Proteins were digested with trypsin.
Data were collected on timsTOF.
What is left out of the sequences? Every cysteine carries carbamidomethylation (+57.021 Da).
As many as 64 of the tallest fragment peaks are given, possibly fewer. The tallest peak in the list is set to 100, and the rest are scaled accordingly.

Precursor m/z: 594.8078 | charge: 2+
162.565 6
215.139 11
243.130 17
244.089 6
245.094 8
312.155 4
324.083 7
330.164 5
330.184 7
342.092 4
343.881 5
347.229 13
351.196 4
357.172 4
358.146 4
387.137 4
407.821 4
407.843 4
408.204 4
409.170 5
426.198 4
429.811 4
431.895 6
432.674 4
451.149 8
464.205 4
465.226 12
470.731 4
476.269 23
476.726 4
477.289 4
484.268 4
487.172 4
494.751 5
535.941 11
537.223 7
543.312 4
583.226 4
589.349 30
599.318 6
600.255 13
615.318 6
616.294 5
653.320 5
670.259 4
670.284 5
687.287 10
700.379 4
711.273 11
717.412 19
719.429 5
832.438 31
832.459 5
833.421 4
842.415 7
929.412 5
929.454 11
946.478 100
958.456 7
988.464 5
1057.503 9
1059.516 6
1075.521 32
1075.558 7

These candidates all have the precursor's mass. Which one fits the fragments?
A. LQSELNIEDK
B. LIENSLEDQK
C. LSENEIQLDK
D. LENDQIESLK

Final answer: D, LENDQIESLK. Totals of matched b and y ions: 1 for A, 1 for B, 3 for C and 11 for D.

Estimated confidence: 0.99
Assigned peaks: 347.229 = y3; 476.269 = y4; 589.349 = y5; 717.412 = y6; 832.438 = y7; 946.478 = y8; 1075.521 = y9; 243.130 = b2; 357.172 = b3; 600.255 = b5; 929.412 = b8; 700.379 = y6-NH3; 408.204 = y7-NH3++; 929.454 = y8-NH3; 465.226 = y8-NH3++; 1057.503 = y9-H2O; 583.226 = b5-NH3; 215.139 = a2; 244.089 = int(EN); 312.155 = int(IES-H2O); 330.164 = int(IES); 487.172 = int(ENDQ)